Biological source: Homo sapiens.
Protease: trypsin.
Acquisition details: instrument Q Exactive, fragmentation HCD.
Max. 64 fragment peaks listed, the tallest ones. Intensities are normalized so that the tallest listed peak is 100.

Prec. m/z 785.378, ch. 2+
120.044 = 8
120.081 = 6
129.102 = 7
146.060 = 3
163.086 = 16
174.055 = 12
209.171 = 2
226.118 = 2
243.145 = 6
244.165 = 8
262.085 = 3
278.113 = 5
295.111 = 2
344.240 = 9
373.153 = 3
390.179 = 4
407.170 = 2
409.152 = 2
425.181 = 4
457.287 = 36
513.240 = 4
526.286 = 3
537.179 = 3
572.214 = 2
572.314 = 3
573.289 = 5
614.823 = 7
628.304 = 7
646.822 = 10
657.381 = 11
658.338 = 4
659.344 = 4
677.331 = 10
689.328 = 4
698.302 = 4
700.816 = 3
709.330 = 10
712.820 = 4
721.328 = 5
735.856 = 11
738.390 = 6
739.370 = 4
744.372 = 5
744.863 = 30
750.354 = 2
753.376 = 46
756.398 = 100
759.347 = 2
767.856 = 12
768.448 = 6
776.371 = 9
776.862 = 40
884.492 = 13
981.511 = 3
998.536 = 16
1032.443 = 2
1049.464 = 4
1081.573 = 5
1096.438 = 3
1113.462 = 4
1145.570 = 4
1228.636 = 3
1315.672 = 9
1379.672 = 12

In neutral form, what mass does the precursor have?
The m/z less the proton mass (1.00728), all multiplied by 2, is 1568.741 Da.

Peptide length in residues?
Residue count: 13.

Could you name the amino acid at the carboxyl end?
The residue is lysine (K).

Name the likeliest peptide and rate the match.
* W[Trp->Kynurenin]SFM[Oxidation]NKPSDGRPK | 0.90

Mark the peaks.
120.081 is immonium F, 129.102 is y1-H2O, 163.086 is a1, 243.145 is internal-NK, 244.165 is y2, 262.085 is internal-M[Oxidation]N, 278.113 is b2, 295.111 is internal-FM[Oxidation], 390.179 is internal-M[Oxidation]NK, 407.170 is b3-H2O, 409.152 is internal-FM[Oxidation]N, 425.181 is b3, 457.287 is y4, 513.240 is internal-PSDGR, 572.214 is b4, 572.314 is y5, 573.289 is y10²⁺, 614.823 is y11-CH4SO²⁺, 646.822 is y11²⁺, 659.344 is y6, 738.390 is y7-H2O, 739.370 is y7-NH3, 750.354 is b6-CH4SO, 753.376 is parent-CH4SO²⁺, 756.398 is y7, 776.371 is parent-H2O²⁺, 776.862 is parent-NH3²⁺, 884.492 is y8, 981.511 is y9-NH3, 998.536 is y9, 1049.464 is b9-CH4SO, 1081.573 is y10-CH4SO, 1096.438 is b9-NH3, 1113.462 is b9, 1145.570 is y10, 1228.636 is y11-CH4SO, 1315.672 is y12-CH4SO, 1379.672 is y12